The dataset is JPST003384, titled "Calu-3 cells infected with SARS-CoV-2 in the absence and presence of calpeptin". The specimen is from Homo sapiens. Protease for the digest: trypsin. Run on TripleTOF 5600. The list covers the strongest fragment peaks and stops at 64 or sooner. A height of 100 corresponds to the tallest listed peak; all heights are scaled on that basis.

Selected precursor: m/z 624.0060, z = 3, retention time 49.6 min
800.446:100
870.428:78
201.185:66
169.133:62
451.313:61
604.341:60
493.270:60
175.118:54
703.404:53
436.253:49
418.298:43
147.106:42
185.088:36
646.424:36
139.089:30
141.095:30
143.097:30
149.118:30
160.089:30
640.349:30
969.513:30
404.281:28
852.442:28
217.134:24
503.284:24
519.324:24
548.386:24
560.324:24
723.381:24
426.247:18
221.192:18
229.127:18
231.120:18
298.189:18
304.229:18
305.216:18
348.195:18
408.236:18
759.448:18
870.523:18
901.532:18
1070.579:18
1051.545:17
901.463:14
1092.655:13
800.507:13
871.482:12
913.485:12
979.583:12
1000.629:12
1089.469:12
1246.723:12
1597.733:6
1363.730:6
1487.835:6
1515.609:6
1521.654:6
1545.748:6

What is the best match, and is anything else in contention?
(itraq8)-MGFTEVTPVTGASLR [0.99]

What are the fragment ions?
* 175.118 = y1
* 503.284 = y5
* 604.341 = y6
* 703.404 = y7
* 436.253 = b1
* 493.270 = b2
* 640.349 = b3
* 870.428 = b5
* 969.513 = b6
* 723.381 = b4-18

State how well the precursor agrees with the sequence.
Referenced to the computed m/z of 624.0064, the error is -0.6 ppm.

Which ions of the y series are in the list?
y1, y5, y6 and y7.